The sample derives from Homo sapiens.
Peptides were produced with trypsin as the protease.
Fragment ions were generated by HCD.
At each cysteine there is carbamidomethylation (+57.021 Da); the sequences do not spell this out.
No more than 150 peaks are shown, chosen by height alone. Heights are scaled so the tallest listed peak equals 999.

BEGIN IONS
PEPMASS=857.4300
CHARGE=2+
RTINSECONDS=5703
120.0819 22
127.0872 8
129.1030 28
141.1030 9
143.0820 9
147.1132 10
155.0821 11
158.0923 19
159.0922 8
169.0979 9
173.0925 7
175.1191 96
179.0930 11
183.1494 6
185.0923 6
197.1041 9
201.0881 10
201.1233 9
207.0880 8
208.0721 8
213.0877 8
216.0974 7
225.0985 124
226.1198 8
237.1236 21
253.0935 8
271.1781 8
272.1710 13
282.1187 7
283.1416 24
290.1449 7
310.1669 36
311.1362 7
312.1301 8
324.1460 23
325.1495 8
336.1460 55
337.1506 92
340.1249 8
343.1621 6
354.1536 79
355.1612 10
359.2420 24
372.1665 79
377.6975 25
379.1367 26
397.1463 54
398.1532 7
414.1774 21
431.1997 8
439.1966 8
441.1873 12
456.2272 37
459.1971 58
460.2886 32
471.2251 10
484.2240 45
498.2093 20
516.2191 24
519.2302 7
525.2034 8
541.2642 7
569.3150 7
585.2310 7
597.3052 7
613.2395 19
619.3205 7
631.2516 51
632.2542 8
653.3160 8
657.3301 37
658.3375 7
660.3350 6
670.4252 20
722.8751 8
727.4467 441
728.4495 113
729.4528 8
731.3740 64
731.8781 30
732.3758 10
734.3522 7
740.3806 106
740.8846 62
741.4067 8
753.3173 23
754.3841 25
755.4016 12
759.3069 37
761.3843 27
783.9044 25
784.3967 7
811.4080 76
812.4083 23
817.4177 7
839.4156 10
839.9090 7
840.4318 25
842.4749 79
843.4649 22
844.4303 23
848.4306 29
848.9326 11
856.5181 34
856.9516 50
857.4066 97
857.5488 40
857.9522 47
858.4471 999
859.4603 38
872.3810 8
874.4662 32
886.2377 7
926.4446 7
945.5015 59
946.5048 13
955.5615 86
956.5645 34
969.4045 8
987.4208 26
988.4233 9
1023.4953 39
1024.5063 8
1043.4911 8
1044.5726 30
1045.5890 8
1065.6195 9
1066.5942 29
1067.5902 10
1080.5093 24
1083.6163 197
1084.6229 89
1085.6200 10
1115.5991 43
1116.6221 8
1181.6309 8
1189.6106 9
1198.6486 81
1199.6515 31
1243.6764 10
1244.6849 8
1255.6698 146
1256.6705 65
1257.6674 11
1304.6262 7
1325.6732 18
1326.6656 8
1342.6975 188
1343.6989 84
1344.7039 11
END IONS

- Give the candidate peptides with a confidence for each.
  1) FSHSGN[Deamidated]QLDGPITALR 99%

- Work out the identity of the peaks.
  imm F at 120.0819, int. GP-CO at 127.0872, int. GP at 155.0821, y1-NH3 at 158.0923, int. TA at 173.0925, y1 at 175.1191, int. SH-CO at 197.1041, int. SH-H2O at 207.0880, int. SH at 225.0985, y2-NH3 at 271.1781, int. HSG at 282.1187, int. SHS at 312.1301, b3-H2O at 354.1536, y3 at 359.2420, b3 at 372.1665, int. HSGN[Deamidated] at 397.1463, int. HSGN[Deamidated] 13C at 398.1532, b4-H2O at 441.1873, b4 at 459.1971, y4 at 460.2886, b5-H2O at 498.2093, b5 at 516.2191, b6-H2O at 613.2395, y12-H2O++ at 619.3205, b6 at 631.2516, b6 13C at 632.2542, y6 at 670.4252, y7 at 727.4467, y7 13C at 728.4495, y7 13C2 at 729.4528, y14-H2O++ at 731.3740, y14-H2O++ 13C at 731.8781, y14-H2O++ 13C2 at 732.3758, y14++ at 740.3806, y14++ 13C at 740.8846, b7 at 759.3069, y15++ at 783.9044, y8 at 842.4749, precursor-H2O++ at 848.4306, precursor-H2O++ 13C at 848.9326, b8 at 872.3810, y9 at 955.5615, y9 13C at 956.5645, b9-H2O at 969.4045, b9 at 987.4208, b9 13C at 988.4233, y10-H2O at 1065.6195, y10-NH3 at 1066.5942, y10-NH3 13C at 1067.5902, y10 at 1083.6163, y10 13C at 1084.6229, y10 13C2 at 1085.6200, y11-NH3 at 1181.6309, y11 at 1198.6486, y11 13C at 1199.6515, y12 at 1255.6698, y12 13C at 1256.6705, y12 13C2 at 1257.6674, y13-NH3 at 1325.6732, y13-NH3 13C at 1326.6656, y13 at 1342.6975, y13 13C at 1343.6989, y13 13C2 at 1344.7039

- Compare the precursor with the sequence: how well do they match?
  From the calculated m/z, 857.4314, an error of -1.6 ppm follows.

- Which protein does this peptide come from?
  Zymogen granule membrane protein 16 (ZG16, O60844), residues 38 to 53.